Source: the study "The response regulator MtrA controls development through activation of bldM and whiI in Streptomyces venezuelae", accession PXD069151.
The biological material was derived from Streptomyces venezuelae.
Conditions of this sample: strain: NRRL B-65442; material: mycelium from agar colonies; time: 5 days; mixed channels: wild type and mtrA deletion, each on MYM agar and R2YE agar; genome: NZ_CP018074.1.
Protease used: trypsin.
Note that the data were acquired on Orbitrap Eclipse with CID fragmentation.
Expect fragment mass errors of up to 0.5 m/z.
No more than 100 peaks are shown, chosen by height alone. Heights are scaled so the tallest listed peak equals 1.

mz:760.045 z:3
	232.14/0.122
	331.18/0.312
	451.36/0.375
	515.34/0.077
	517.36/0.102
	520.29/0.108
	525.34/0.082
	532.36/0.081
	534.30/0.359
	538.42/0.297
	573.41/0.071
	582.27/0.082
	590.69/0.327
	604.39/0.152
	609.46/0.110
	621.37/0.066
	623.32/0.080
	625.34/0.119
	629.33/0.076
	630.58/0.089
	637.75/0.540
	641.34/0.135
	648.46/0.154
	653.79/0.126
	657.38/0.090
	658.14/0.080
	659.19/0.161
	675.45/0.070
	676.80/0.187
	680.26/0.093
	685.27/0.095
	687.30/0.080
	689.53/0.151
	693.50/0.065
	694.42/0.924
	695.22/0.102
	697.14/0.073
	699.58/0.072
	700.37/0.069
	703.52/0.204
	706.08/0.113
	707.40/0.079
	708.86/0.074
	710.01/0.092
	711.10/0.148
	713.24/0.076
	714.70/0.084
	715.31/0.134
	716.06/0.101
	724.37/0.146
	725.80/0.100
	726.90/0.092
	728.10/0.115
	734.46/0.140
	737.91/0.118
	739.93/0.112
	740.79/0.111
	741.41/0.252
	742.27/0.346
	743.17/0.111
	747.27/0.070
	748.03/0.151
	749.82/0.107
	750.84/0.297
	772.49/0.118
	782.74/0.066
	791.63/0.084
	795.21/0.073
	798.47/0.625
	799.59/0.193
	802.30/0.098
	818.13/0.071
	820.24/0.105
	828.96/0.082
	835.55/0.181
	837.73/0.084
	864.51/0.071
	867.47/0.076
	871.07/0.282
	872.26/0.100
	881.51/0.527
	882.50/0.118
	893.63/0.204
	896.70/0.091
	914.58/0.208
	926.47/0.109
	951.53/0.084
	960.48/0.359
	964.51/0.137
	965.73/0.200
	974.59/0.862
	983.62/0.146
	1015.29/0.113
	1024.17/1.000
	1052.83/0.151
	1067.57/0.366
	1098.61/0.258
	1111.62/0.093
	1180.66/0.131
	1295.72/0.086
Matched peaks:
232.14,y(2)
331.18,y(3)
517.36,y(4)
741.41,y(6)
798.47,y(7)
926.47,y(8)
983.62,y(9)
1098.61,y(10)
699.58,y(12)++
837.73,y(14)++
734.46,b(4)
1067.57,b(6)
534.30,b(6)++
1180.66,b(7)
1295.72,b(8)
648.46,b(8)++
676.80,b(9)++
974.59,b(14)++
1024.17,b(15)++
1052.83,b(16)++
724.37,y(6)-NH3
864.51,b(5)-NH3
520.29,a(2)
881.51,b(5) or b(13)++
799.59,y(7) M+1
Top candidate: [TMTpro]-ENGEFWLDGQGE[Dehydrated]LWVGR (confidence 0.90)
Modified residues: a TMTpro tag on the N-terminus and dehydration on E12
Chemical formula: C98[13C]7H149N25[15N]2O30
Matched intensity: 38%
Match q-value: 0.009
Precursor neutral mass: 2277.113 Da
Residues whose order the peaks leave open: E1-G3, E12-L13